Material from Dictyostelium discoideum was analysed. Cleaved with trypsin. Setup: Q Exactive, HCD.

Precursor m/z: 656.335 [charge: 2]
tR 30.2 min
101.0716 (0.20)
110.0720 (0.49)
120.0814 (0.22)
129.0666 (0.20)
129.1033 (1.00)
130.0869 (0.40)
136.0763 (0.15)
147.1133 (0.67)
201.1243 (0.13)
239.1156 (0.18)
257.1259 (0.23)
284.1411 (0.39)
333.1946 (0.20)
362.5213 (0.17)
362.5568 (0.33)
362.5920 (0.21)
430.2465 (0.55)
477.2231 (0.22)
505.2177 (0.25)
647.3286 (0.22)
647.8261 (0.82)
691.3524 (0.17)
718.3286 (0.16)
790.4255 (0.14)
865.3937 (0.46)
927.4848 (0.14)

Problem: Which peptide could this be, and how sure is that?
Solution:
1. QQQHVNFPWK, 0.90

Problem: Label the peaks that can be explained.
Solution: y1 147.1133; y2 333.1946; y3 430.2465; y5 691.3524; y6 790.4255; y7 927.4848; b2 257.1259; y1-H2O 129.1033; y1-NH3 130.0869; b2-H2O 239.1156; b4-NH3 505.2177; b6-NH3 718.3286; b7-NH3 865.3937; a1 101.0716; prec-H2O^2 647.3286; prec-NH3^2 647.8261; internal PW 284.1411; immonium H 110.0720; immonium F 120.0814

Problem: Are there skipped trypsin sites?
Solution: No, none.

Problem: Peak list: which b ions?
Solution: b2.

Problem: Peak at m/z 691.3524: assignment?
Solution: You are looking at y5 at m/z 691.3524, which corresponds to the last 5 residues (NFPWK), charge 1+.

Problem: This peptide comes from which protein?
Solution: Mitochondrial substrate carrier family protein Z (mcfZ, Q54B67), residues 9 to 18.